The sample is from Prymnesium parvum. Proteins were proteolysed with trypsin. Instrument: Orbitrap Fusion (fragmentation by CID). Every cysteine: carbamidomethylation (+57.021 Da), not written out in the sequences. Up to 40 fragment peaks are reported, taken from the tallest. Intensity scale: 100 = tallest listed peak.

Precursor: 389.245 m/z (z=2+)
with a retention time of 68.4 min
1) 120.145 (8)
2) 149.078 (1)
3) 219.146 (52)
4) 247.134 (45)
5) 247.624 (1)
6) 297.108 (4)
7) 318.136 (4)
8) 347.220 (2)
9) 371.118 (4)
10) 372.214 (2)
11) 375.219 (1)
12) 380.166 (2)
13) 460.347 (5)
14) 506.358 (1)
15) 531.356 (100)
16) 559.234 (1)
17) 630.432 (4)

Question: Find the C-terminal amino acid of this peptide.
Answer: Residue: lysine (K).

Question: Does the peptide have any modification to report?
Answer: No.

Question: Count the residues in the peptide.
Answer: The peptide is 7 residues long.

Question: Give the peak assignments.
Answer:
- 219.146: a2
- 347.220: y3
- 531.356: y5
- 630.432: y6

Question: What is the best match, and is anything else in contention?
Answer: FVAISLK
Confidence in the match: 95%

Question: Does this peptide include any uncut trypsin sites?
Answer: No site was missed.

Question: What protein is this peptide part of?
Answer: Lysine 2,3-aminomutase (AB1Y20_007587, A0AB34IVN3), residues 68 to 74.

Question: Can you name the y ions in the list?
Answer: y3, y5 and y6.

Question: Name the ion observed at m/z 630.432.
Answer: The ion y6 gives the peak at m/z 630.432; it corresponds to the last 6 residues (VAISLK), charge 1+.